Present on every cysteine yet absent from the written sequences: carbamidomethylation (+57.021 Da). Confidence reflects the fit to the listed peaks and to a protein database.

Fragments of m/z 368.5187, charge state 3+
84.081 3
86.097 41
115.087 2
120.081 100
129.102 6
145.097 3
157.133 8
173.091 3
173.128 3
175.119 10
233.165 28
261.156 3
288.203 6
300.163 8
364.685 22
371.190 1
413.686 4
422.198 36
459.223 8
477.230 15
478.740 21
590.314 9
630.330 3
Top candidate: FIDEHMRR
Confidence: 99%
Close rivals: n/a
Elemental formula: C47H74N16O13S; Theoretical neutral mass: 1102.5342 Da; Mass error: +0.1 ppm; Explained intensity: 80%; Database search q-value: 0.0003; From protein: Dihydroorotase (pyrC, Q88NW7); Location: 154-161; Taxon: Pseudomonas putida; Precursor neutral mass: 1102.534 Da; Order taken from the database: H5-R7
Peak identities: immonium F (120.081), immonium L/I (86.097), y6²⁺ (422.198), a2 (233.165), y5²⁺ (364.685), y7²⁺ (478.740), y1 (175.119), y4²⁺ (300.163), y6-NH3²⁺ (413.686), b2 (261.156)

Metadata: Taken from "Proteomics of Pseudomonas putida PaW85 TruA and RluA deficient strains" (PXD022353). The analysed material came from Pseudomonas putida KT2440. Proteins were subjected to digestion with trypsin. Instrument used: LTQ Orbitrap XL.